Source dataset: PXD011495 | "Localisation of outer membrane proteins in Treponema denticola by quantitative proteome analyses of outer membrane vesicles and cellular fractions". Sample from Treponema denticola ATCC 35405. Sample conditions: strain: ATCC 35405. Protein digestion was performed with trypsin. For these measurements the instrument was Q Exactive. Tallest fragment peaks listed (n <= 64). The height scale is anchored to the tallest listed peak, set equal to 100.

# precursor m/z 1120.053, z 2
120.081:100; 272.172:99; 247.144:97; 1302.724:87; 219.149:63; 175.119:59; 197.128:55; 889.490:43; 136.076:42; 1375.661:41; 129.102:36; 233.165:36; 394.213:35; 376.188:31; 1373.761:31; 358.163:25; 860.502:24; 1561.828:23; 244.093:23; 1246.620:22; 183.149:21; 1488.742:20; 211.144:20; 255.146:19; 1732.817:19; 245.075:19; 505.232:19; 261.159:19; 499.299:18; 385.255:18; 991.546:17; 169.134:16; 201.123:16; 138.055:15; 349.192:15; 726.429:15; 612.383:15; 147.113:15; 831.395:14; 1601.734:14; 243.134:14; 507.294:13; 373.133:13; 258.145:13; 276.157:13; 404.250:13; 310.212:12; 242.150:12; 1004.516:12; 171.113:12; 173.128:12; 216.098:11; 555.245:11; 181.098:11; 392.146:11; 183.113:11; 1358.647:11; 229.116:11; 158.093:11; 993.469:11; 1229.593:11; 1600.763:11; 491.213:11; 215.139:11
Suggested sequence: FVFIDEIEQNDYNLNIPR - very high, 99%
Formula: C102H151N25O32 | Share of listed intensity explained: 64% | Order taken from the database: F1-V2, D5-E6, Q9-N10
Identified fragments:
- 175.119: y1
- 272.172: y2
- 385.255: y3
- 499.299: y4
- 612.383: y5
- 726.429: y6
- 889.490: y7
- 1004.516: y8
- 1246.620: y10
- 1375.661: y11
- 1488.742: y12
- 1732.817: y14
- 247.144: b2
- 394.213: b3
- 507.294: b4
- 158.093: y1-17
- 255.146: y2-17
- 1229.593: y10-17
- 1600.763: y13-17
- 219.149: a2
- 183.149: int. IP-28
- 201.123: int. ID-28
- 211.144: int. IP
- 215.139: int. EI-28
- 229.116: int. ID
- 233.165: int. FI-28
- 243.134: int. EI
- 245.075: int. DE
- 261.159: int. FI
- 358.163: int. IDE
- 376.188: int. FID
- 505.232: int. FIDE
- 120.081: Imm-F
- 136.076: Imm-Y